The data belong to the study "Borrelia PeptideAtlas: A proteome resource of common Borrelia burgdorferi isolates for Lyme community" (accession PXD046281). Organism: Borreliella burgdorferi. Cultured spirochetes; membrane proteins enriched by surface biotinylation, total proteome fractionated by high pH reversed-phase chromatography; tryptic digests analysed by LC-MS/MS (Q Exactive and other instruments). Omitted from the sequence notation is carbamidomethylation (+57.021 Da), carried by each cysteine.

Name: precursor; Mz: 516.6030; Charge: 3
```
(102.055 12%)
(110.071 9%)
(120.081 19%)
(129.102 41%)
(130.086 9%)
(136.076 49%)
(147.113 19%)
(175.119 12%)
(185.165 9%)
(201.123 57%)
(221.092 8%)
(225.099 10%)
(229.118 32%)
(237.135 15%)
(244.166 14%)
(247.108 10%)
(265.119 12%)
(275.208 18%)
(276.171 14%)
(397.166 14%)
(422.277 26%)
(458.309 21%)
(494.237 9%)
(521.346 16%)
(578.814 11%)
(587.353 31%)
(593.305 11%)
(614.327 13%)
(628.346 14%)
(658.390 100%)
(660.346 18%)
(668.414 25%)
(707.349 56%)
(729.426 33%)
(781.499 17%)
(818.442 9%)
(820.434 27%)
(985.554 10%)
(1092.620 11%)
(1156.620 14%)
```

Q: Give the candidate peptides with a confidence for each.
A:
1. VEYGNGM(+15.99)LFVFKK [99%]

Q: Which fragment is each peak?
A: 102.055 immonium E | 120.081 immonium F | 129.102 y1-H2O | 130.086 y1-NH3 | 136.076 immonium Y | 147.113 y1 | 201.123 a2 | 229.118 b2 | 275.208 y2 | 422.277 y3 | 521.346 y4 | 578.814 y10(2+) | 628.346 y11-CH4SO(2+) | 660.346 y11(2+) | 668.414 y5 | 781.499 y6 | 985.554 y8 | 1092.620 y10-CH4SO | 1156.620 y10

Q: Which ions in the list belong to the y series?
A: y1, y2, y3, y4, y5, y6, y8, y10 and y11.